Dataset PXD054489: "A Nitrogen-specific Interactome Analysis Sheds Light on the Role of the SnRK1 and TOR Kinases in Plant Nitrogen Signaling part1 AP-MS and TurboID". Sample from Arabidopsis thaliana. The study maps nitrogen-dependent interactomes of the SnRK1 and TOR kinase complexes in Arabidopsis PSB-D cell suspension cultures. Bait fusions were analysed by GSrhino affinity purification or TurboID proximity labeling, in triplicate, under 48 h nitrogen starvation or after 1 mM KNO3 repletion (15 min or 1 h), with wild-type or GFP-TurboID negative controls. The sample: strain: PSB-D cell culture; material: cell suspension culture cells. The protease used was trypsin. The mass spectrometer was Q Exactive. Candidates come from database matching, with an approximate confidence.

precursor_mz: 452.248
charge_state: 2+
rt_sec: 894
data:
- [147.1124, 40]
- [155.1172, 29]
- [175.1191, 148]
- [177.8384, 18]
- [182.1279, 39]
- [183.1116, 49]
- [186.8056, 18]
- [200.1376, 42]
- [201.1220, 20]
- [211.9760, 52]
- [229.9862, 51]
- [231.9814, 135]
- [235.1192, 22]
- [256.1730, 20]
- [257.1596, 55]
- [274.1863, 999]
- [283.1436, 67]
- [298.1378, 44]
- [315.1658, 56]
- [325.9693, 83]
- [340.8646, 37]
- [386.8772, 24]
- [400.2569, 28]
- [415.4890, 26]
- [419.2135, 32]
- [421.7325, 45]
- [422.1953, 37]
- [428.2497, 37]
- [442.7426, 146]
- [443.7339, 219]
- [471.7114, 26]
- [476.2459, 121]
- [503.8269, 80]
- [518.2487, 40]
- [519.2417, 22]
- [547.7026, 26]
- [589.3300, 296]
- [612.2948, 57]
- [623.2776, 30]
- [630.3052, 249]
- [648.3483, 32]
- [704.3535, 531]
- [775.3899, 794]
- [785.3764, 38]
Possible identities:
* KADISDVR (0.99)
Molecular formula: C37H66N12O14; Share of listed intensity explained: 76%; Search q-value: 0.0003; Neutral mass: 902.481 Da
Fragment ions: 175.1191 = y1; 274.1863 = y2; 476.2459 = y4; 589.3300 = y5; 704.3535 = y6; 775.3899 = y7; 200.1376 = b2; 315.1658 = b3; 428.2497 = b4; 630.3052 = b6; 257.1596 = y2-NH3; 182.1279 = b2-H2O; 183.1116 = b2-NH3; 298.1378 = b3-NH3; 612.2948 = b6-H2O; 400.2569 = a4; 443.7339 = parent-NH3++; 201.1220 = IS internal